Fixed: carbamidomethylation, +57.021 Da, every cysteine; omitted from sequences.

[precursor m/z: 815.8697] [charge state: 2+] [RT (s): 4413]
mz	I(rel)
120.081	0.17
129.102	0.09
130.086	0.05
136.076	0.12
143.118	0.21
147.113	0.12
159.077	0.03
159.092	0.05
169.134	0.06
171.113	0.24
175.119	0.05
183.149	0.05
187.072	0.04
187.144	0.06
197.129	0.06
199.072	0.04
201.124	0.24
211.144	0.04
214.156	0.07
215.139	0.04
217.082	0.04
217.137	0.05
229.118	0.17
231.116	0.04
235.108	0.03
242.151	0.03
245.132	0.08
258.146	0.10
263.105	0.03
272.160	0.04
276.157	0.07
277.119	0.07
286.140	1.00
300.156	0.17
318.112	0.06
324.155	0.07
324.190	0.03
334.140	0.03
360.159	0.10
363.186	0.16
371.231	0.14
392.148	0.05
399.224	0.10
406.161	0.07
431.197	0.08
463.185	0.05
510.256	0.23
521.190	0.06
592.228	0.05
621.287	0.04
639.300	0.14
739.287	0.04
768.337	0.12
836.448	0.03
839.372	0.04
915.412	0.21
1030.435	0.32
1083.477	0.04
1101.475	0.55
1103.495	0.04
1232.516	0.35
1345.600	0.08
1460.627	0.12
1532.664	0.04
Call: VADLMADFEEFSEK (0.99)
Chemical formula: C72H107N15O26S | Share of listed intensity explained: 85% | Cleavages seen: 12 of 13 | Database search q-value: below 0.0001 | Residues whose order the peaks leave open: V1-A2
Peaks accounted for:
  147.113 y1
  276.157 y2
  363.186 y3
  510.256 y4
  639.300 y5
  768.337 y6
  915.412 y7
  1030.435 y8
  1101.475 y9
  1232.516 y10
  1345.600 y11
  1460.627 y12
  171.113 b2
  286.140 b3
  399.224 b4
  129.102 y1-H2O
  130.086 y1-NH3
  621.287 y5-H2O
  143.118 a2
  258.146 a3
  371.231 a4
  159.077 internal AD-CO
  187.072 internal AD
  199.072 internal SE-H2O
  201.124 internal DL-CO
  217.082 internal SE
  217.137 internal LM-CO
  229.118 internal DL
  235.108 internal FS
  245.132 internal LM
  263.105 internal DF
  277.119 internal FE
  300.156 internal ADL
  318.112 internal MAD
  334.140 internal ADF
  360.159 internal DLM
  392.148 internal DFE
  406.161 internal FEE
  431.197 internal ADLM
  463.185 internal ADFE
  521.190 internal DFEE
  120.081 imm(F)

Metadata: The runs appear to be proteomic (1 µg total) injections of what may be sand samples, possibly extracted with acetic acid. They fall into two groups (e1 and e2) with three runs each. Peptides were generated by digestion with trypsin. Fragmentation: HCD.